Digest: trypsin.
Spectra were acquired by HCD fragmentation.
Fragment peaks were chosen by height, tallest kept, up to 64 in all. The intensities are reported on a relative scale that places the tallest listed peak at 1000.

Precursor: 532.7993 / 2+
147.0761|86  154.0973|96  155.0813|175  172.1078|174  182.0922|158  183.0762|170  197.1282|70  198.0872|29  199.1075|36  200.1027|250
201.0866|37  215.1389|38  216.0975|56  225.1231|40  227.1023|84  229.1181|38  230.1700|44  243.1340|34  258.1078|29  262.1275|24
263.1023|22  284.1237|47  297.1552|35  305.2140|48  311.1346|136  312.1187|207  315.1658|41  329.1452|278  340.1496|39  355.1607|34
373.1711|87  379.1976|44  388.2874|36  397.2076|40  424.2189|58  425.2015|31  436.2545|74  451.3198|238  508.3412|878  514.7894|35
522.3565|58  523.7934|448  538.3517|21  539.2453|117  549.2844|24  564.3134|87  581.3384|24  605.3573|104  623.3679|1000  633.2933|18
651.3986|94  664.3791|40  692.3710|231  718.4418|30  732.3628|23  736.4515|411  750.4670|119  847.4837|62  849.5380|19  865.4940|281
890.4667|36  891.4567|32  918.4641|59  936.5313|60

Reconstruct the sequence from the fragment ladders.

Neutral precursor mass: 1063.584 Da, from m/z 532.7993 at charge 2+.

y series, read from the C-terminus, beginning at water plus a proton (19.018):
y1 451.3198: +432.3020 = K(+304.21)
y2 508.3412: +57.0214 = G
y3 623.3679: +115.0267 = D
y4 736.4515: +113.0836 = L/I
y5 865.4940: +129.0425 = E
y6 936.5313: +71.0373 = A
Step from the last y ion to MH+: 128.06 = Q

Reading the b ions from the N-terminus, with a proton (1.007) as the start:
b2 200.1027: +199.0954 = a gap consistent with A + Q
b3 329.1452: +129.0425 = E

matched_peptide = QAELDGK[TMTpro]; calculated_mass = 1063.583 Da. The ladders do not distinguish L from I.

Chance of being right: 0.99
Annotated peaks: {"y1": 451.3198, "y2": 508.3412, "y3": 623.3679, "y4": 736.4515, "y5": 865.4940, "y6": 936.5313, "b2": 200.1027, "b3": 329.1452, "y3-H2O": 605.3573, "y4-H2O": 718.4418, "y5-H2O": 847.4837, "b2-H2O": 182.0922, "b2-NH3": 183.0762, "b3-H2O": 311.1346, "b3-NH3": 312.1187, "b4-H2O": 424.2189, "b4-NH3": 425.2015, "b5-H2O": 539.2453, "a2": 172.1078, "parent-H2O²⁺": 523.7934, "internal AE": 201.0866, "internal EL-CO": 215.1389, "internal EL-H2O": 225.1231, "internal LD": 229.1181, "internal EL": 243.1340, "intact tag": 305.2140}